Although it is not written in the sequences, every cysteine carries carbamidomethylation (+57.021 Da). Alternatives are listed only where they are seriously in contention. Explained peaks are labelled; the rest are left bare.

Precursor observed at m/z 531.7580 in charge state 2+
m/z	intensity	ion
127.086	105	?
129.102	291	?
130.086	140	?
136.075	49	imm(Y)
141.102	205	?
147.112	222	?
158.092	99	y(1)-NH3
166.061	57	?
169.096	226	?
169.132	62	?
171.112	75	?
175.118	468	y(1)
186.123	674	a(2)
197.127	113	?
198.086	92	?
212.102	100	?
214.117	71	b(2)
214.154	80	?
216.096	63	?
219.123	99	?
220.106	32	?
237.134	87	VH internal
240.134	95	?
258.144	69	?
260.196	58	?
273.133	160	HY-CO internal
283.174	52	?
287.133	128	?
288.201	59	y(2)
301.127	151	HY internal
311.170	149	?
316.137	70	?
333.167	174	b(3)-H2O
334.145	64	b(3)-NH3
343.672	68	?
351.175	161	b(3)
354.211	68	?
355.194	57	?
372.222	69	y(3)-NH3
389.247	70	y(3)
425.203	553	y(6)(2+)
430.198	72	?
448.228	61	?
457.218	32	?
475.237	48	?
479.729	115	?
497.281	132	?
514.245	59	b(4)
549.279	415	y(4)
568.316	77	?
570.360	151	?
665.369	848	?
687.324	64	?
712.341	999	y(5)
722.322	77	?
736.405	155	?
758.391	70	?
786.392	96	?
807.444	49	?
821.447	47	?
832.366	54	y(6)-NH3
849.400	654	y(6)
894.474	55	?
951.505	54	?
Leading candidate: NVHYCTLR (99%)
PTMs: only the fixed ones; Elemental formula: C45H71N15O13S; Calculated mass: 1061.5076 Da; Mass error: -5.8 ppm; Explained intensity: 51%; Bond coverage: 6 of 7; Species: Mus musculus

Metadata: The biological material was derived from Mus musculus. Experimental condition: material: male germ cells; fraction: fraction 3. Proteins were subjected to digestion with trypsin. Spectra were acquired by HCD fragmentation; the instrument was Q Exactive HF.